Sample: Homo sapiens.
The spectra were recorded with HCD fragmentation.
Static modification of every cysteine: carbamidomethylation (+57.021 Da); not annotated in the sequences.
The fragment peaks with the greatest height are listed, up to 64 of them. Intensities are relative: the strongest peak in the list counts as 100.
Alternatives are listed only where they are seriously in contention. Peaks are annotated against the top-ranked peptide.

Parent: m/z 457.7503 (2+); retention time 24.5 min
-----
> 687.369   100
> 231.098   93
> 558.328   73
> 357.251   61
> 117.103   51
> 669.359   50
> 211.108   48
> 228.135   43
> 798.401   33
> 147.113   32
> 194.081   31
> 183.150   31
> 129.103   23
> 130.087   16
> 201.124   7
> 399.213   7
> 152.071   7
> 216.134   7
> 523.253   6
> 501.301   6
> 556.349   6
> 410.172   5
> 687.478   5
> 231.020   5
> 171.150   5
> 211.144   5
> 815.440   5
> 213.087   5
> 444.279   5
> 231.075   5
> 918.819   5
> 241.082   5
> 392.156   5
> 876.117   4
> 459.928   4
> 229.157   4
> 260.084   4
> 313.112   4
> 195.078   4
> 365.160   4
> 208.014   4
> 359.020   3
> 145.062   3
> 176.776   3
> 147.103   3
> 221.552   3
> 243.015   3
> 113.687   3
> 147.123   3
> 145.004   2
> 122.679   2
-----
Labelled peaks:
y1	147.113
y3	357.251
y4	444.279
y5	501.301
y6	558.328
y7	687.369
y8	815.440
b2	228.135
y1-H2O	129.103
y1-NH3	130.087
y7-H2O	669.359
y8-NH3	798.401
y8-H2O++	399.213
b2-NH3	211.108
int(GS)	145.062
int(PI-CO)	183.150
int(PI)	211.144
Best match: VQEGGSPIK (prob. 99%)
Modified residues: none | Theoretical neutral mass: 913.4869 Da | Precursor mass error: -0.9 ppm | Share of listed intensity explained: 64% | Bond coverage: 7 of 8 | From protein: Succinyl-CoA:3-ketoacid coenzyme A transferase 1, mitochondrial (OXCT1, P55809) | Protein's organism: Homo sapiens | Measured neutral mass: 913.486 Da